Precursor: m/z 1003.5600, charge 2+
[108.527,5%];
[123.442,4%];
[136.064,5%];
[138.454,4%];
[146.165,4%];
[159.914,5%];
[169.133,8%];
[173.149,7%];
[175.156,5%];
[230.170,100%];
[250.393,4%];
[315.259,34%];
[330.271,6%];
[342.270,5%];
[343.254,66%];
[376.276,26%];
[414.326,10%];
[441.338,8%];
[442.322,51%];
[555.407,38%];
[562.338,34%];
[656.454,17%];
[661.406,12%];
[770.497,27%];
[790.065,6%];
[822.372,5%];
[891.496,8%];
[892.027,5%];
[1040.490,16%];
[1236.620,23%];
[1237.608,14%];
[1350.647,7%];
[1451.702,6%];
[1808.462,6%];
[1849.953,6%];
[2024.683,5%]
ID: (+229.16)-IVLTNPVC(+45.99)TEVGEK(+229.16) (0.99)
Calculated mass: 2005.0994 Da
Error: +3.0 ppm
Intensity explained: 80%
Observed mass: 2005.105 Da
Stretches of unproven order: P6-V7, T9-E10, G12-E13
Labelled peaks:
230.170	cleaved tag
315.259	a1
343.254	b1
376.276	y1
414.326	a2
442.322	b2
555.407	b3
562.338	y3
656.454	b4
661.406	y4
770.497	b5
891.496	y6
1040.490	y7
1236.620	y9
1350.647	y10
1451.702	y11

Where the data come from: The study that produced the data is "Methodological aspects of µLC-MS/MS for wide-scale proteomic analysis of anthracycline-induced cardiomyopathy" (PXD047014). Source organism: Oryctolagus cuniculus. LV myocardium lysed in SDC/urea, TCEP/MMTS, acetone precipitation, Lys-C/trypsin digestion, TMT 10-plex labelling and pooling, high-pH reversed-phase fractionation, microflow (HALO C18, 1 mm) or nanoflow LC on Q Exactive Plus, positive mode MS2. Sample details: strain: New Zealand White; material: left ventricular myocardium; tmt channels: daunorubicin-treated and saline control, 3 animals each. For digestion, trypsin was used. These are HCD spectra.